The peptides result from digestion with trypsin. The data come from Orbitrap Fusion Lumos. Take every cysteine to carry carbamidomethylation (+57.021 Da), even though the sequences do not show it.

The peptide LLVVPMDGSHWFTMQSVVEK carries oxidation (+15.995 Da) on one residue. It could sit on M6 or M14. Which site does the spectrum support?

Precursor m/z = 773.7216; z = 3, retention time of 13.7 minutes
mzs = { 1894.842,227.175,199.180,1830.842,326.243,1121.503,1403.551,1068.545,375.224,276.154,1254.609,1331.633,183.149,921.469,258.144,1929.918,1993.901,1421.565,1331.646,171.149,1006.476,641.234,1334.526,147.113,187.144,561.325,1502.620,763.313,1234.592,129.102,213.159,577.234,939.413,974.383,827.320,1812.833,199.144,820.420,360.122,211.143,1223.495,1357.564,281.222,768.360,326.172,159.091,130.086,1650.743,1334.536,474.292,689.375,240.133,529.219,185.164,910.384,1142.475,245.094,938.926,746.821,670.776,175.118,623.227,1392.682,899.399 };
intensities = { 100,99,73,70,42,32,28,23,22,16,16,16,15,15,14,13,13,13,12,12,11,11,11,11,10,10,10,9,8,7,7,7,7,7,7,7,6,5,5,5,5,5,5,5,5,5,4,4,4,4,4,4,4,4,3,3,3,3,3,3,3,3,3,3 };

Ion(s) y8 at 921.469, y9 at 1068.545 and y10 at 1254.609: match for M6, no match for M14. The answer is M6, corresponding to LLVVPM(+15.99)DGSHWFTMQSVVEK.

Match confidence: high
Fragment ions:
ion	m/z
y1-H2O	129.102
y1-NH3	130.086
y1	147.113
Imm-W	159.091
internal VV-CO	171.149
internal LV-CO	185.164
internal VV	199.144
a2	199.180
internal LV	213.159
b2	227.175
internal PM(+15.99)	245.094
y2-H2O	258.144
y2	276.154
b3	326.243
internal PM(+15.99)D	360.122
y3	375.224
y4	474.292
y5	561.325
internal PM(+15.99)DGSH	641.234
y6	689.375
y13 2+	768.360
y7	820.420
y15 2+	899.399
y8	921.469
y16-H2O 2+	938.926
y16-NH3 2+	939.413
y9	1068.545
y10	1254.609
y14	1650.743
y16-CH4SO	1830.842
y16	1894.842
y17-CH4SO	1929.918
y17	1993.901